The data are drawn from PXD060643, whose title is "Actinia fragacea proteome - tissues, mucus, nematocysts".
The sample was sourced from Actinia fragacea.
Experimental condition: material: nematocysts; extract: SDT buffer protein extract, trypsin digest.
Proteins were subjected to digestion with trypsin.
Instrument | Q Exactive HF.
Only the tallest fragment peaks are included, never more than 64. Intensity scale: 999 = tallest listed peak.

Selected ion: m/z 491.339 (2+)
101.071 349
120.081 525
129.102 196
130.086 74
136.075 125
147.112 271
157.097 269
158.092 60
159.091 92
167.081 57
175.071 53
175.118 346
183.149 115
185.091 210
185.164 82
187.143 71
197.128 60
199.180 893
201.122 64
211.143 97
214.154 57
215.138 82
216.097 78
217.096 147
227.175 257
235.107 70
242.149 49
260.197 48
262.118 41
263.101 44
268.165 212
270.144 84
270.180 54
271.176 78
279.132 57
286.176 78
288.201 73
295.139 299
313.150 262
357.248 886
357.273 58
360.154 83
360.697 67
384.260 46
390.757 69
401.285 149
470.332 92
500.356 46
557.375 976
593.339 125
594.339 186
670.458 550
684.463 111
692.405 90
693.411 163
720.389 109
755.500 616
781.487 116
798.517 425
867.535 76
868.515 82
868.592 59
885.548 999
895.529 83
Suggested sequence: IIATLLPIK
Match probability: 0.99
Chemical formula: C48H88N10O11 | Monoisotopic mass: 980.6634 Da | Explained intensity: 30% | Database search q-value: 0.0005 | Source protein: GMP synthase (glutamine-hydrolyzing) (LOC116289257, A0A6P8HHD2) | Observed mass: 980.663 Da | Order taken from the database: T4-L5
Peak assignments: 147.112: y1; 260.197: y2; 357.248: y3; 470.332: y4; 684.463: y6; 755.500: y7; 227.175: b2; 129.102: y1-H2O; 130.086: y1-NH3; 199.180: a2; 268.165: internal IAT-H2O; 286.176: internal IAT